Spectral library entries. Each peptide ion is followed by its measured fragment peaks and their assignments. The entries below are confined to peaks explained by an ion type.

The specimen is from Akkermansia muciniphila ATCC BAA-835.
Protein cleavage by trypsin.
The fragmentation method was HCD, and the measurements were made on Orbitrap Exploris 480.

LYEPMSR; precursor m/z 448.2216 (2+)
102.0550 (3%) "imm E", 104.0528 (3%) "imm M", 136.0757 (46%) "imm Y", 175.1191 (10%) "y1", 245.1247 (3%) "y2-NH3", 245.6260 (6%) "y4^2", 249.1598 (62%) "a2", 262.1514 (7%) "y2",
265.1184 (4%) "int YE-CO", 277.1548 (21%) "b2", 293.1128 (5%) "int YE", 376.1628 (2%) "y3-NH3", 393.1907 (5%) "y3", 406.1955 (2%) "b3", 472.2301 (2%) "y4-H2O", 473.2188 (6%) "y4-NH3",
490.2444 (100%) "y4", 601.2758 (13%) "y5-H2O", 619.2869 (63%) "y5", 764.3431 (2%) "y6-H2O", 782.3506 (34%) "y6"
P(correct): 99%

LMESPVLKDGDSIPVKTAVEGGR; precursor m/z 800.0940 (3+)
169.1335 (33%) "int PV-CO", 197.1285 (11%) "int PV", 217.1369 (43%) "a2", 245.1318 (25%) "b2", 289.1621 (11%) "y3", 325.2239 (9%) "int PVK", 374.1746 (12%) "b3", 409.2295 (17%) "y8^2",
461.2064 (11%) "b4", 507.2907 (79%) "y10^2", 517.2729 (9%) "y5", 588.3098 (18%) "y6", 607.3493 (12%) "y12^2", 675.7050 (19%) "y20^3", 689.3575 (49%) "y7", 718.7181 (9%) "y21^3",
750.8867 (9%) "y15^2", 762.3981 (12%) "y22^3", 770.4094 (9%) "b7", 794.4240 (14%) "parent-NH3^3", 814.9339 (17%) "y16^2", 817.4533 (31%) "y8", 871.4763 (15%) "y17^2", 916.5197 (11%) "y9",
969.5373 (42%) "y19^2", 1013.0574 (17%) "y20^2", 1013.5694 (100%) "y10", 1077.5817 (24%) "y21^2", 1185.5811 (9%) "b11", 1272.6162 (12%) "b12"
P(correct): 99%